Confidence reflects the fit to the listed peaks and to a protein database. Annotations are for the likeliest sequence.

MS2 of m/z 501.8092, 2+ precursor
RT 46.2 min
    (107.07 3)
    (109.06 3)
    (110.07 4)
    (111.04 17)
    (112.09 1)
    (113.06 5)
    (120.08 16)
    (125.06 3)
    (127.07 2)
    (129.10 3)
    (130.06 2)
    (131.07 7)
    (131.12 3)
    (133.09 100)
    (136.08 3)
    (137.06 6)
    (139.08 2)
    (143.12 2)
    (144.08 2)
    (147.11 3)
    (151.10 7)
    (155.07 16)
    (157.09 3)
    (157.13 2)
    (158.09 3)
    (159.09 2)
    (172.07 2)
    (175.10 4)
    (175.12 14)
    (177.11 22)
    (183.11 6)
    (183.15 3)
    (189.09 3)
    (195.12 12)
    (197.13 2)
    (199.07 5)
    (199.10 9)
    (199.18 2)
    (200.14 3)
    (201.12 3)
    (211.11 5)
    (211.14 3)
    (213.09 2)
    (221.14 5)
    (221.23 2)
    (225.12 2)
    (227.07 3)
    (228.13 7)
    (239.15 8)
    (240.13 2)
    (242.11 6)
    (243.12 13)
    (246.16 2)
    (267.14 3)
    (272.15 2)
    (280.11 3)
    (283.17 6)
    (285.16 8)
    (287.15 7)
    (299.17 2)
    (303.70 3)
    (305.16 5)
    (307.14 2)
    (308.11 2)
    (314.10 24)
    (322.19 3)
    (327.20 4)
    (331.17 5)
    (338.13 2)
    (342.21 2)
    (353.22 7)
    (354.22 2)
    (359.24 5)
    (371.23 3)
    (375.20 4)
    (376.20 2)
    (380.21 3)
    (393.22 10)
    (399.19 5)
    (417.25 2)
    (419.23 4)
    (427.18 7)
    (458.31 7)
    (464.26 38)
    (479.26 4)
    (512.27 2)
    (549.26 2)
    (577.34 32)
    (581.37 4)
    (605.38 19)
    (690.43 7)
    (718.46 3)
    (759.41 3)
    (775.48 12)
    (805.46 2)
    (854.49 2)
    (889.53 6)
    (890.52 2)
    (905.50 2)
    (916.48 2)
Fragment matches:
mz,ion
175.12,y_1
246.16,y_2
359.24,y_3
458.31,y_4
605.38,y_5
718.46,y_6
775.48,y_7
889.53,y_8
228.13,b_2
285.16,b_3
158.09,y_1-NH3
342.21,y_3-NH3
211.11,b_2-NH3
267.14,b_3-H2O
200.14,a_2
112.09,Imm-R-NH3
120.08,Imm-F
Proposed peptide: LNGLFVLAR (confidence 0.99)
Chemical formula: C47H79N13O11 | Calculated monoisotopic mass: 1001.6022 Da | Precursor error: +1.6 ppm | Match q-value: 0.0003 | Order not fixed by the main ion series: none

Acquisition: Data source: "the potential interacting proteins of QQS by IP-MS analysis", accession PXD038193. Species of origin: Arabidopsis thaliana. The peptides result from digestion with trypsin. Data were collected with HCD fragmentation on LTQ.